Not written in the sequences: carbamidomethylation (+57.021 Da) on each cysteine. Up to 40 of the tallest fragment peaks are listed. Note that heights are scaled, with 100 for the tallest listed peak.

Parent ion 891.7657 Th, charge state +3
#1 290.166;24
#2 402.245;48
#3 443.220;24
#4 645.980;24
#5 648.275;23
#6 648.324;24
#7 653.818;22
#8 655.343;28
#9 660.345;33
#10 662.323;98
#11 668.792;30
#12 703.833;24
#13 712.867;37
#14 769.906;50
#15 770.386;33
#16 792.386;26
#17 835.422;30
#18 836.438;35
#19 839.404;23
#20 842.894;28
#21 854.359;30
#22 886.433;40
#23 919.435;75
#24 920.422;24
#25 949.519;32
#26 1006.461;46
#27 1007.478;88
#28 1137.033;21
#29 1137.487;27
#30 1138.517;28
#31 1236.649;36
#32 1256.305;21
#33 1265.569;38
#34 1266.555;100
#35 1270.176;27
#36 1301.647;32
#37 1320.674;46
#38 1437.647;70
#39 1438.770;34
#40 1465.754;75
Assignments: 402.245 -> y3 +INR, 662.323 -> y5 +ME, 919.435 -> y7 +QE, 1006.461 -> y8 +S, 1137.487 -> y9 +M, 1265.569 -> y11 +GA, 668.792 -> y12(2+) +A, 1437.647 -> y13 +T, 836.438 -> b8, 949.519 -> b9 +I, 1236.649 -> b11 +TW, 1465.754 -> b14 +TAG, 1320.674 -> b12-NH3, 660.345 -> b12-H2O(2+)
Candidate: GVLLSHDNITWTAGAMSQEMEINR (0.90)
Precursor error: +2.5 ppm
Matched intensity: 44%
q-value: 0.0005
Protein match: Long-chain-fatty-acid--CoA ligase ACSBG2 (Acsbg2, Q2XU92)
Residues: 236-259
Protein's organism: Mus musculus
Precursor neutral mass: 2672.275 Da

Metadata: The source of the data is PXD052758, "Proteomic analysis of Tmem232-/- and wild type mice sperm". The sample analysed here came from Mus musculus. Experimental condition: material: sperm from caudal epididymis; time: 8 weeks old; multiplexed genotypes: Tmem232 knockout and wild type. The protein sample was treated with trypsin for digestion. What were the spectra measured on? timsTOF Pro. Peaks come from MaxQuant's processed lists, in which most multiply charged fragments are given as 1+.